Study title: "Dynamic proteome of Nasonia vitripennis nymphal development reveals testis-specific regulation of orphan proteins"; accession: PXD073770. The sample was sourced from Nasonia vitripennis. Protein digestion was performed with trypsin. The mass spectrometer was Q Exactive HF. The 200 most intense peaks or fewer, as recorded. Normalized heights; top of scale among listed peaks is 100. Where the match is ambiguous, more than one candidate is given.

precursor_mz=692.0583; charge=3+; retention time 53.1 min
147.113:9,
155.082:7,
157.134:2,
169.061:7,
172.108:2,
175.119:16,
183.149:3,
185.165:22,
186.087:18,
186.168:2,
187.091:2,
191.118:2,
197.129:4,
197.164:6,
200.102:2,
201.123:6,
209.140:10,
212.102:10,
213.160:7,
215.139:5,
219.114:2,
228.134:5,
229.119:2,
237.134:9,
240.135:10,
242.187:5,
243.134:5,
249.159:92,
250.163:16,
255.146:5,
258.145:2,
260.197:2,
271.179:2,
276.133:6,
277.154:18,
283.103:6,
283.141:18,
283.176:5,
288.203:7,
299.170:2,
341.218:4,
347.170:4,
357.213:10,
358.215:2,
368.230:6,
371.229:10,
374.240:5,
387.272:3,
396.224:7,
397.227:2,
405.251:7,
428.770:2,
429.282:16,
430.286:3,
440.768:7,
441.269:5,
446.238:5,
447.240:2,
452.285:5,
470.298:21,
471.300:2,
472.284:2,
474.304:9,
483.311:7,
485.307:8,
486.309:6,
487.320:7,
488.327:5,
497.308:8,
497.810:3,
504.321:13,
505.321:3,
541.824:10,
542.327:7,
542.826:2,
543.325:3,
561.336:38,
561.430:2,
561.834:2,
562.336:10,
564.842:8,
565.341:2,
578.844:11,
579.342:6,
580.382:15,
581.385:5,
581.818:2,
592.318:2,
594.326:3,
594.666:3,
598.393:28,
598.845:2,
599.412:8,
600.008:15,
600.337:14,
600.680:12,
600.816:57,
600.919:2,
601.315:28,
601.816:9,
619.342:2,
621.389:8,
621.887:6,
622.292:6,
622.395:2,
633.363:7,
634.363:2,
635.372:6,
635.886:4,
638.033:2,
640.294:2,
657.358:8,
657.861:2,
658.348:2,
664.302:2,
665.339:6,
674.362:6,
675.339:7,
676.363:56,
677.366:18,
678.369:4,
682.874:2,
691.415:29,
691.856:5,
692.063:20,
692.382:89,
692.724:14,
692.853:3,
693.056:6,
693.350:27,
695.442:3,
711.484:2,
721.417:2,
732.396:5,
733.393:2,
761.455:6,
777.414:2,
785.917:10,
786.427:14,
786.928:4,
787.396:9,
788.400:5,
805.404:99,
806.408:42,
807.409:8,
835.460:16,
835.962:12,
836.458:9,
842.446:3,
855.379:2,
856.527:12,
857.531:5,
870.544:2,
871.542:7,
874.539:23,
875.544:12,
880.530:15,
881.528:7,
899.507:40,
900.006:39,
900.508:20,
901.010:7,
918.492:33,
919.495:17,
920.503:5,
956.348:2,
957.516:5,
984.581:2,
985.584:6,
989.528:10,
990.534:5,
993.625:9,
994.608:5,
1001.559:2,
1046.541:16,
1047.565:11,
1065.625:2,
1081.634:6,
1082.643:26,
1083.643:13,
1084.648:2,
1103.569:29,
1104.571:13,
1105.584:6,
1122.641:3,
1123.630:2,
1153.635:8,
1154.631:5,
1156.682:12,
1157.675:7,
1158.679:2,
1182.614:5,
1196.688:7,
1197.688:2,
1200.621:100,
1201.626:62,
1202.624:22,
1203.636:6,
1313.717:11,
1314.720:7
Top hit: YIKVEKLPGGAIEDSSVLR [firm, 99%]
PTMs: none; Error: +2.9 ppm; Bonds covered: 17 of 18; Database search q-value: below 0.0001
Explained peaks: 175.119 y1, 288.203 y2, 387.272 y3, 474.304 y4, 561.336 y5, 676.363 y6, 805.404 y7, 918.492 y8, 989.528 y9, 1046.541 y10, 1103.569 y11, 1200.621 y12, 600.816 y12(2+), 1313.717 y13, 657.358 y13(2+), 785.917 y15(2+), 835.460 y16(2+), 899.507 y17(2+), 600.008 y17(3+), 277.154 b2, 405.251 b3, 504.321 b4, 633.363 b5, 761.455 b6, 874.539 b7, 1156.682 b11, 578.844 b11(2+), 271.179 y2-17, 658.348 y6-18, 787.396 y7-18, 1182.614 y12-18, 777.414 y15-17(2+), 856.527 b7-18, 428.770 b7-18(2+), 249.159 a2, 155.082 internal PG, 185.165 internal VL-28, 201.123 internal VE-28, 212.102 internal PGG, 213.160 internal VL, 215.139 internal IE-28, 229.119 internal VE, 240.135 internal EK-18, 242.187 internal IK, 243.134 internal IE, 258.145 internal EK, 283.141 internal PGGA, 299.170 internal GGAI, 357.213 internal KVE, 371.229 internal EKL, 396.224 internal PGGAI, 470.298 internal IKVE, 485.307 internal KVEK, 186.168 internal VL-28 iso1, 250.163 a2 iso1, 358.215 internal KVE iso1, 397.227 internal PGGAI iso1, 471.300 internal IKVE iso1, 505.321 b4 iso1, 562.336 y5 iso1, 579.342 b11(2+) iso1, 600.337 y17(3+) iso1, 601.315 y12(2+) iso1, 601.816 y12(2+) iso2, 634.363 b5 iso1, 657.861 y13(2+) iso1, 677.366 y6 iso1, 678.369 y6 iso2, 788.400 y7-18 iso1, 806.408 y7 iso1, 807.409 y7 iso2, 835.962 y16(2+) iso1, 836.458 y16(2+) iso2, 857.531 b7-18 iso1, 875.544 b7 iso1, 900.006 y17(2+) iso1, 900.508 y17(2+) iso2, 901.010 y17(2+) iso3, 919.495 y8 iso1, 920.503 y8 iso2, 990.534 y9 iso1, 1104.571 y11 iso1, 1105.584 y11 iso2, 1201.626 y12 iso1, 1202.624 y12 iso2, 1203.636 y12 iso3, 1314.720 y13 iso1
Likely co-fragmented peptide: GQNPNGNLVLNLK/2 at m/z 690.88, with 147.113 y1, 186.087 b2, 260.197 y2, 374.240 y3, 870.544 y8, 984.581 y9, 1081.634 y10